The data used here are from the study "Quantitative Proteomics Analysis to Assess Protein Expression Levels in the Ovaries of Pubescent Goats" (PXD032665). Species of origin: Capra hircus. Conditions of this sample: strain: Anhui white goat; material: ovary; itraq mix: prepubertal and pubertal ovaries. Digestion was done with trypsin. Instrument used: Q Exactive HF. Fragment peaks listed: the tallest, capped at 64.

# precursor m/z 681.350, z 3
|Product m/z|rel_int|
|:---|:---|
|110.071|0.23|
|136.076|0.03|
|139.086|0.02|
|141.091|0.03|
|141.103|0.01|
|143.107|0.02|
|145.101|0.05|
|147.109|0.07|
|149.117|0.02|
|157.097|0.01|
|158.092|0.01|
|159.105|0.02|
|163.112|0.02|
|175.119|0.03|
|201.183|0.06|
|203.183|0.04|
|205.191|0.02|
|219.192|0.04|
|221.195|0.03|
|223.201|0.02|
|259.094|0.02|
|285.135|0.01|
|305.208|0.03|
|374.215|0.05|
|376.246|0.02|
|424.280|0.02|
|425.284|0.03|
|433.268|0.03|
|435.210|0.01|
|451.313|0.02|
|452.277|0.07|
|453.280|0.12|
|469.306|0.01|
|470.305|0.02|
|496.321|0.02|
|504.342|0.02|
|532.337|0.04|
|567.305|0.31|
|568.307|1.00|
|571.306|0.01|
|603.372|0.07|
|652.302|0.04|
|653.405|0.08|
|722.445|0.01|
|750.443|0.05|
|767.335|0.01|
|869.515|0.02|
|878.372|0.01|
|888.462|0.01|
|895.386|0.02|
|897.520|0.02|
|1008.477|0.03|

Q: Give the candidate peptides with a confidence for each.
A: (+304.21)-AGVAFFHLQDYDQAR
Conf.: almost certain, 99%

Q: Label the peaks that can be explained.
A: 110.07 [imm(H)], 136.08 [imm(Y)], 158.09 [y1-NH3], 175.12 [y1], 374.22 [y3], 376.25 [b1], 433.27 [b2], 504.34 [a3], 532.34 [b3], 603.37 [b4], 652.30 [y5], 722.45 [a5], 750.44 [b5], 767.34 [y6], 869.52 [a6], 878.37 [y7-NH3], 895.39 [y7], 897.52 [b6], 1008.48 [y8]

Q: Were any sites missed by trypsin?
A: No.

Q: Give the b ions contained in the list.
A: b1, b2, b3, b4, b5 and b6.

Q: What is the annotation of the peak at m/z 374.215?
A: m/z 374.215, ion y3, the last 3 residues (QAR), charge 1+.